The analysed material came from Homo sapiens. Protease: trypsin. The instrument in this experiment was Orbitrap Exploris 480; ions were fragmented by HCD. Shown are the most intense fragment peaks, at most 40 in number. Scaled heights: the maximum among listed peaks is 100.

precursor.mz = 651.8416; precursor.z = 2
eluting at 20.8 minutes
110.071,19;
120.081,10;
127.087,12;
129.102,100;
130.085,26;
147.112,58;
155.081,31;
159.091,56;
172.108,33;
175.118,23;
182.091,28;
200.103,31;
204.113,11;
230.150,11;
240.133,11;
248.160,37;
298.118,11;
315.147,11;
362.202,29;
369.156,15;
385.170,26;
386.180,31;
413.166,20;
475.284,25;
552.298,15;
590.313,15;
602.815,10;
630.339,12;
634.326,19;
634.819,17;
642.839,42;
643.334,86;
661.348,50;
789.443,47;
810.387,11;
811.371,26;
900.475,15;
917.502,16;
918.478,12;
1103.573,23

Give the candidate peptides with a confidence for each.
* QAWQKADINTK: 0.99

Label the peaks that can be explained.
147.11: y1; 248.16: y2; 362.20: y3; 475.28: y4; 590.31: y5; 661.35: y6; 789.44: y7; 917.50: y8; 1103.57: y9; 552.30: y9 2+; 200.10: b2; 386.18: b3; 129.10: y1-H2O; 130.09: y1-NH3; 230.15: y2-H2O; 900.48: y8-NH3; 182.09: b2-H2O; 369.16: b3-NH3; 810.39: b7-H2O; 811.37: b7-NH3; 172.11: a2; 642.84: prec-H2O 2+; 643.33: prec-NH3 2+; 159.09: immonium W

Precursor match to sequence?
The error is -3.2 ppm relative to the theoretical m/z of 651.8437.